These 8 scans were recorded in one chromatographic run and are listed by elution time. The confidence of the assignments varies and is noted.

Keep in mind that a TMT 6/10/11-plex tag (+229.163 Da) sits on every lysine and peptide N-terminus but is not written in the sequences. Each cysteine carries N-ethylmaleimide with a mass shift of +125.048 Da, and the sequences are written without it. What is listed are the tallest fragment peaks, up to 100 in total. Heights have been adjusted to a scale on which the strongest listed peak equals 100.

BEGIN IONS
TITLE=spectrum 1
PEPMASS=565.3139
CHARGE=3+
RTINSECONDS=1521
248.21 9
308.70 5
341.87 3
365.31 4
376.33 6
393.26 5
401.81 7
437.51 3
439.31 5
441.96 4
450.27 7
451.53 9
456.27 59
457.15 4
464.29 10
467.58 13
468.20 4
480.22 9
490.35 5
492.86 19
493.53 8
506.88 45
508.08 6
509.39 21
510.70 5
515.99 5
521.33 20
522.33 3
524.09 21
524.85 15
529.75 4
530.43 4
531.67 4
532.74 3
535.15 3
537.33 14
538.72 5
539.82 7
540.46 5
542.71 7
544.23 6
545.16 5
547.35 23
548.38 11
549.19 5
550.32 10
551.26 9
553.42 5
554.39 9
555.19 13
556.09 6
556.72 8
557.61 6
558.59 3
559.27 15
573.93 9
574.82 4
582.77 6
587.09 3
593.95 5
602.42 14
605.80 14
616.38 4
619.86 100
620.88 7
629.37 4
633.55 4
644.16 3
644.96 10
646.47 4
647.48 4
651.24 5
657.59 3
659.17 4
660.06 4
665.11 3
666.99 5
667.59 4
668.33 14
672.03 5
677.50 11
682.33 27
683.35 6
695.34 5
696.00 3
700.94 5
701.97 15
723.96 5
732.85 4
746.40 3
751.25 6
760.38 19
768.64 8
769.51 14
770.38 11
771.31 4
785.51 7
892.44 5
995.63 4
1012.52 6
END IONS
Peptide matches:
1) TREWPLPEPPSR	confident, 99%
PTMs: only the fixed ones
Molecular formula: C74[13C]4H121N20[15N]O21
Taxon: Mus musculus
What each peak is: {"y4": 456.27, "y4 13C": 457.15, "b6++": 506.88, "b7++": 555.19, "b3": 616.38, "b8++": 619.86, "b9++": 668.33, "y6 or y11++": 682.33, "b11++": 760.38, "y8": 892.44, "b6": 1012.52}

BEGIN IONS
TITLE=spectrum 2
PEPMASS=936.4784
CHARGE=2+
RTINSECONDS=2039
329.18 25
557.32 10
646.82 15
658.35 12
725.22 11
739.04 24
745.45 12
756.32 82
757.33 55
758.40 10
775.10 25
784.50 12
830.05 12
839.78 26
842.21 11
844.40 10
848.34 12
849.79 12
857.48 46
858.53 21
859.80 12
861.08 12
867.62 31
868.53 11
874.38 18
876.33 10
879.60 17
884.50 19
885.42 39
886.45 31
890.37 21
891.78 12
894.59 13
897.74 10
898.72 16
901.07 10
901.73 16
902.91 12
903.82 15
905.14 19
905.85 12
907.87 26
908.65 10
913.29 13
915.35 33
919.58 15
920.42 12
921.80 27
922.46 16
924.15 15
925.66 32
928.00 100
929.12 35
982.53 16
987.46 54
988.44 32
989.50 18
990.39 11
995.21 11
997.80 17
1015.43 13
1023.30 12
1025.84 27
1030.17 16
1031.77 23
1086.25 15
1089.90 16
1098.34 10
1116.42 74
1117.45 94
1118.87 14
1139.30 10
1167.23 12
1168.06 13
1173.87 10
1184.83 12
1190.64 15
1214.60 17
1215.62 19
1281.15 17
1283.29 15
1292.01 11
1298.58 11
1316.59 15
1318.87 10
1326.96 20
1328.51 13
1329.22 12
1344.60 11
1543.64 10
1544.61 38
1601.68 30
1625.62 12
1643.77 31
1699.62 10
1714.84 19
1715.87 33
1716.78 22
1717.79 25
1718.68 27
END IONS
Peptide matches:
1) VCTSLEEPSNSVPR	confident, 99%
PTMs: only the fixed ones
Molecular formula: C76[13C]4H131N20[15N]O28S
Taxon: Mus musculus
What each peak is: {"b1": 329.18, "b2": 557.32, "b3 or y12++": 658.35, "b4": 745.45, "y7": 756.32, "y8": 885.42, "b6": 987.46, "b6 13C": 988.44, "b7": 1116.42, "y11": 1214.60, "y12-NH3": 1298.58, "y13": 1543.64}

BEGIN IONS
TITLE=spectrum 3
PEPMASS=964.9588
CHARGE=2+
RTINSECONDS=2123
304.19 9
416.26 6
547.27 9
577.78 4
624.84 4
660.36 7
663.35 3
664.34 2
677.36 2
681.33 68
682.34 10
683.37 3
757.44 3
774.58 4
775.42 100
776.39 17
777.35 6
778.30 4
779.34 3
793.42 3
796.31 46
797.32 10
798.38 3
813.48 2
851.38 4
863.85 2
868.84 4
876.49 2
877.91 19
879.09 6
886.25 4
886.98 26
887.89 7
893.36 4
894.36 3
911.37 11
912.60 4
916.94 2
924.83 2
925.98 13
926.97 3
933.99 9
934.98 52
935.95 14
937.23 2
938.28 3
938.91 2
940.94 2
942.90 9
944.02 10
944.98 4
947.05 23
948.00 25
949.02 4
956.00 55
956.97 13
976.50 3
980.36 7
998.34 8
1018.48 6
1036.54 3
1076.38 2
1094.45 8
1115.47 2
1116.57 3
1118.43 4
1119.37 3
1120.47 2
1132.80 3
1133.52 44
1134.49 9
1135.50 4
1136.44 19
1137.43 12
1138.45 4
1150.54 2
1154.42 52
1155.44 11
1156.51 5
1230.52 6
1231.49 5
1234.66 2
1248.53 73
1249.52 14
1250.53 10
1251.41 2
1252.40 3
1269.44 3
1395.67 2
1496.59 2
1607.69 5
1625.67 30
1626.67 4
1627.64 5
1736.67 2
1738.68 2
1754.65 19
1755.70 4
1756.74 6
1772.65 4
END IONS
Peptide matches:
1) WMIDSRDDFTEER	confident, 99%
PTMs: only the fixed ones
Molecular formula: C80[13C]4H126N21[15N]O28S
Taxon: Mus musculus
What each peak is: {"y2": 304.19, "b1": 416.26, "b2": 547.27, "y9++": 577.78, "b3": 660.36, "y5-H2O": 663.35, "y5": 681.33, "y5 13C": 682.34, "b4": 775.42, "b4 13C": 776.39, "y6": 796.31, "y6 13C": 797.32, "b12++": 877.91, "y7-H2O": 893.36, "y7": 911.37, "prec-H2O++": 956.00, "b6": 1018.48, "b7-H2O": 1115.47, "b7-NH3": 1116.57, "b7": 1133.52, "b7 13C": 1134.49, "y9-H2O": 1136.44, "y9": 1154.42, "y9 13C": 1155.44, "b8-H2O": 1230.52, "b8": 1248.53, "b8 13C": 1249.52, "y10-NH3": 1252.40, "y10": 1269.44, "b9": 1395.67, "b11-H2O": 1607.69, "b11": 1625.67, "b11 13C": 1626.67, "b12-H2O": 1736.67, "b12": 1754.65, "b12 13C": 1755.70}

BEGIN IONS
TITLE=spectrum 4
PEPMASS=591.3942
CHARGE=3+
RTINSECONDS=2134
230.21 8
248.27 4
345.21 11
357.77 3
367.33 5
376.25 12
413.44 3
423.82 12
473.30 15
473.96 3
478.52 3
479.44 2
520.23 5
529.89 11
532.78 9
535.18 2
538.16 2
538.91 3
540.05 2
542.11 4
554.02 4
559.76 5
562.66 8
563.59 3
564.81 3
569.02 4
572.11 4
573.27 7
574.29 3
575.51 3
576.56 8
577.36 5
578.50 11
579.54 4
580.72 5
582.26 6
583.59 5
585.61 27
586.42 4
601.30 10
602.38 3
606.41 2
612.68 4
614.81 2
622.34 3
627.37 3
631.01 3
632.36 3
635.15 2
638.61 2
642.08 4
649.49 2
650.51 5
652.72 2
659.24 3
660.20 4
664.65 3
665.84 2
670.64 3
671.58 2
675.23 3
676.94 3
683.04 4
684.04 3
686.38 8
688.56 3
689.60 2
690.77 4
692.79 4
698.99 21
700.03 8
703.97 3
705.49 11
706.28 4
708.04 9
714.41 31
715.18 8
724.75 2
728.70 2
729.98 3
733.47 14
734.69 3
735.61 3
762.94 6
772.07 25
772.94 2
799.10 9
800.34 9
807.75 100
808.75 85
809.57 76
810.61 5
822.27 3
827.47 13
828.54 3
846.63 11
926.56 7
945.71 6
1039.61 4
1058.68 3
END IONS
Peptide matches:
1) DQQLLVLKK	confident, 99%
PTMs: only the fixed ones
Molecular formula: C73[13C]12H149N16[15N]3O20
Taxon: Mus musculus
What each peak is: {"b1": 345.21, "y1": 376.25, "y3++": 423.82, "b2 or y4++": 473.30, "y5++": 529.89, "a3": 573.27, "prec-H2O+++": 585.61, "b3": 601.30, "b3 13C": 602.38, "b8++": 698.99, "b4 or y8++": 714.41, "y2": 733.47, "b5": 827.47, "b5 13C": 828.54, "y3": 846.63, "b6": 926.56, "y4": 945.71, "b7": 1039.61, "y5": 1058.68}

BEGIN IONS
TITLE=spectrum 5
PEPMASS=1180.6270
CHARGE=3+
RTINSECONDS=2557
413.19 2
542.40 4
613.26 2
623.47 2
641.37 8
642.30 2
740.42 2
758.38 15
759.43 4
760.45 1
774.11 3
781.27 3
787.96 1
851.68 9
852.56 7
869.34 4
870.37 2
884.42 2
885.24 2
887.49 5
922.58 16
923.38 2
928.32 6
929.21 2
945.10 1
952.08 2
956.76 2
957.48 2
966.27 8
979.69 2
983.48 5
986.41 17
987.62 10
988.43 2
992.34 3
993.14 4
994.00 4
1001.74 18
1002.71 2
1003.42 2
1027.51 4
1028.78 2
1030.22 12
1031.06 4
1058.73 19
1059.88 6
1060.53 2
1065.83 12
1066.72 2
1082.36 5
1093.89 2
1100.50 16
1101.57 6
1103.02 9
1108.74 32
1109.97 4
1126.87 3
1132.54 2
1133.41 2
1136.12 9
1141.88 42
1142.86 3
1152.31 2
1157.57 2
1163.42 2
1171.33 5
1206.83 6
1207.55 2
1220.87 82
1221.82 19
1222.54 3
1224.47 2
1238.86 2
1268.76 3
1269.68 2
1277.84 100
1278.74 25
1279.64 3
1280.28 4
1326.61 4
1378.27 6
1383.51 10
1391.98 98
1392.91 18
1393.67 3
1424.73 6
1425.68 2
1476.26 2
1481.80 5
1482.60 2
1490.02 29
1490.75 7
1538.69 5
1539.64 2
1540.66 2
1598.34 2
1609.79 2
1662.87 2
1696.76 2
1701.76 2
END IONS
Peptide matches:
1) KKPSEGEEEAASAGGPQVNPMPVTDEVV	confident, 99%
PTMs: only the fixed ones
Molecular formula: C144[13C]12H254N35[15N]3O52S
Taxon: Mus musculus
What each peak is: {"y7": 758.38, "y7 13C": 759.43, "b9++": 851.68, "b11++": 922.58, "y9": 986.41, "b13++": 1001.74, "b14++": 1030.22, "b15++": 1058.73, "b25+++": 1065.83, "y10": 1100.50, "y10 13C": 1101.57, "b26+++": 1108.74, "b27+++": 1141.88, "b17++": 1171.33, "b18++": 1220.87, "b19++": 1277.84, "b21++": 1391.98, "y13": 1424.73, "y13 13C": 1425.68, "y14": 1481.80, "b23++": 1490.02, "y15": 1538.69, "y15 13C": 1539.64, "y16": 1609.79}

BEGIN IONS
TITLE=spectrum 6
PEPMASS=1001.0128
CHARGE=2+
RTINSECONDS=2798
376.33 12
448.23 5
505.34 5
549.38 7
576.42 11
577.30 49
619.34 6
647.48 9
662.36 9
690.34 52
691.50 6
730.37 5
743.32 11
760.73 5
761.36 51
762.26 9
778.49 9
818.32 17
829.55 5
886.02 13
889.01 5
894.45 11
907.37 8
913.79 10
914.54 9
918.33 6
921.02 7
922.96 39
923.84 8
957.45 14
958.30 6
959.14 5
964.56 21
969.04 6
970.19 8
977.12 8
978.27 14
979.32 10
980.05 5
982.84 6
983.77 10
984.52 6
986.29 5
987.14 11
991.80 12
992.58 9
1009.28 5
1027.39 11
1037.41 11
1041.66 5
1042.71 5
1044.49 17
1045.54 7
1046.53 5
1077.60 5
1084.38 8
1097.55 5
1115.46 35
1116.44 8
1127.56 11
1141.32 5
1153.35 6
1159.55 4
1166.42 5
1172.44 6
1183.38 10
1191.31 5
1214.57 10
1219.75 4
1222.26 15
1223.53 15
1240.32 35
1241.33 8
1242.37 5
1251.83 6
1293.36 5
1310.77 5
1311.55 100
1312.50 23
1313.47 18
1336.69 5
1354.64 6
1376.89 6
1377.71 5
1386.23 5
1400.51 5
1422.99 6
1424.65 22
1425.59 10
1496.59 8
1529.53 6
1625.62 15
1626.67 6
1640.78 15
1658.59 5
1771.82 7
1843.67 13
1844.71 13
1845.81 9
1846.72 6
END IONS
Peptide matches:
1) MSELPSYGEMAAEK	confident, 99%
PTMs: only the fixed ones
Molecular formula: C81[13C]8H143N17[15N]2O28S2
Taxon: Mus musculus
What each peak is: {"y1": 376.33, "b2": 448.23, "y2": 505.34, "a3": 549.38, "y3": 576.42, "b3": 577.30, "y4": 647.48, "a4": 662.36, "b4": 690.34, "b4 13C": 691.50, "y5-NH3": 761.36, "y5-NH3 13C": 762.26, "y5": 778.49, "y6": 907.37, "y7": 964.56, "prec-H2O++": 991.80, "b7": 1037.41, "y8": 1127.56, "y9": 1214.57, "b9": 1223.53, "y10": 1311.55, "y10 13C": 1312.50, "b10-H2O": 1336.69, "b10": 1354.64, "y11": 1424.65, "b12": 1496.59, "b13": 1625.62, "b13 13C": 1626.67, "y13": 1640.78}

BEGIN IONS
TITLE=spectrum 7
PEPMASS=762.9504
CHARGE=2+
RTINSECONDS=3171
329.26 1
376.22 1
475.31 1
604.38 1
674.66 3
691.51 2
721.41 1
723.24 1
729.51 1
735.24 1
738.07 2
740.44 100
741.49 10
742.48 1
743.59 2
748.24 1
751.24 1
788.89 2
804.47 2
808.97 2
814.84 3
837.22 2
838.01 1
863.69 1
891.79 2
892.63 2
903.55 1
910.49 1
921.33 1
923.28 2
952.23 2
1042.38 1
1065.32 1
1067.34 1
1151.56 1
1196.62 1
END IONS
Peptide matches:
1) NIFVMSDIK	likely, 75%
2) VLGTFSSMKP	unlikely, 5%
The fragments do not clearly separate these candidates.
What each peak is, assuming the first: {"y4": 691.51}

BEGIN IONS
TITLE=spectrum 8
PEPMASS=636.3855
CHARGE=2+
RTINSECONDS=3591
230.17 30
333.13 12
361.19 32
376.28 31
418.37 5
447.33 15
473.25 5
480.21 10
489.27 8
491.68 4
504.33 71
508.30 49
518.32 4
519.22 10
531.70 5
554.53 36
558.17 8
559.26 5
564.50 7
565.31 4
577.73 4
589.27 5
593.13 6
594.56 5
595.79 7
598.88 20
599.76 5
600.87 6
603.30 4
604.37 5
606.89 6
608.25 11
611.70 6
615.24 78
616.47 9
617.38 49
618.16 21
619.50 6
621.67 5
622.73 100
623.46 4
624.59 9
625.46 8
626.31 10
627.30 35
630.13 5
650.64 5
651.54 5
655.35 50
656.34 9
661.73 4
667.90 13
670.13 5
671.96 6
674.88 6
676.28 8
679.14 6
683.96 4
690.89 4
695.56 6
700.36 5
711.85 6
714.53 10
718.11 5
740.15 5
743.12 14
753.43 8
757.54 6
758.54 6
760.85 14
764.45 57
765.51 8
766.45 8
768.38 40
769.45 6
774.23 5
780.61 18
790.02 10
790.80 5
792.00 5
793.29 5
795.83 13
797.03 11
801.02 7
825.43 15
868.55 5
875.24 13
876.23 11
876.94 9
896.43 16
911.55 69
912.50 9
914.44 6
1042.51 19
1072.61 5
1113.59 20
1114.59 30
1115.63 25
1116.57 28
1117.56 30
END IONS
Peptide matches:
1) MFFLGAK	confident, 99%
PTMs: only the fixed ones
Molecular formula: C56[13C]8H100N10[15N]2O12S
Taxon: Mus musculus
What each peak is: {"a1": 333.13, "b1": 361.19, "y1": 376.28, "y2": 447.33, "a2": 480.21, "y3": 504.33, "b2": 508.30, "y4": 617.38, "b3": 655.35, "b3 13C": 656.34, "y5": 764.45, "y5 13C": 765.51, "b4": 768.38, "b4 13C": 769.45, "b5": 825.43, "b6": 896.43, "y6": 911.55, "y6 13C": 912.50}

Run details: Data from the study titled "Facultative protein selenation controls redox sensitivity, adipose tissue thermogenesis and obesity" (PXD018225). Taxonomy: Mus musculus. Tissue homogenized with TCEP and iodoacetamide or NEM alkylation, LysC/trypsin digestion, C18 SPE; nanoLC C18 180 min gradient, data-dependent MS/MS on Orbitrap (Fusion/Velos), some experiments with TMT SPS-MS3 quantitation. Enzyme: trypsin. Acquisition: CID on LTQ Orbitrap Velos. Fragment masses are of low resolution, good to about 0.5 m/z.